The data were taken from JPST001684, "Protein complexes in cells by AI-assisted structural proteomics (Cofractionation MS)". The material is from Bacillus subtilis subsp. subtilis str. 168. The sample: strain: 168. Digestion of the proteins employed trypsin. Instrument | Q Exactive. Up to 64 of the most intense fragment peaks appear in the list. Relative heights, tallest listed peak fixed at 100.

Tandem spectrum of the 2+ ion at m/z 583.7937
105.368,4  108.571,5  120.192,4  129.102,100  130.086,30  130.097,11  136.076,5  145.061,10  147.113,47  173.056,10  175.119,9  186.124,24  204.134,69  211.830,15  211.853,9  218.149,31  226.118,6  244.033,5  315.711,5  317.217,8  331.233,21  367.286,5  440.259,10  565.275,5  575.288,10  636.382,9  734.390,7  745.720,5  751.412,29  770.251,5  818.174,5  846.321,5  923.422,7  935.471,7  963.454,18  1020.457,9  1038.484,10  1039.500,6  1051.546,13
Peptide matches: {"DGDKDRYLGK": 0.99}
Modified residues: none
Molecular formula: C49H79N15O18
Calculated monoisotopic mass: 1165.5728 Da
Mass error: +0.1 ppm
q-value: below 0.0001
Organism: Bacillus subtilis
Order taken from the database: R6-Y7
Ions assigned:
105.368,4 [?]  108.571,5 [?]  120.192,4 [?]  129.102,100 [y1-H2O]  130.086,30 [y1-NH3]  130.097,11 [?]  136.076,5 [immonium Y]  145.061,10 [a2]  147.113,47 [y1]  173.056,10 [b2]  175.119,9 [?]  186.124,24 [y2-H2O]  204.134,69 [y2]  211.830,15 [?]  211.853,9 [?]  218.149,31 [?]  226.118,6 [?]  244.033,5 [?]  315.711,5 [?]  317.217,8 [y3]  331.233,21 [?]  367.286,5 [?]  440.259,10 [y7++]  565.275,5 [?]  575.288,10 [p-NH3++]  636.382,9 [y5]  734.390,7 [y6-NH3]  745.720,5 [?]  751.412,29 [y6]  770.251,5 [?]  818.174,5 [?]  846.321,5 [?]  923.422,7 [?]  935.471,7 [?]  963.454,18 [b8]  1020.457,9 [b9]  1038.484,10 [?]  1039.500,6 [?]  1051.546,13 [y9]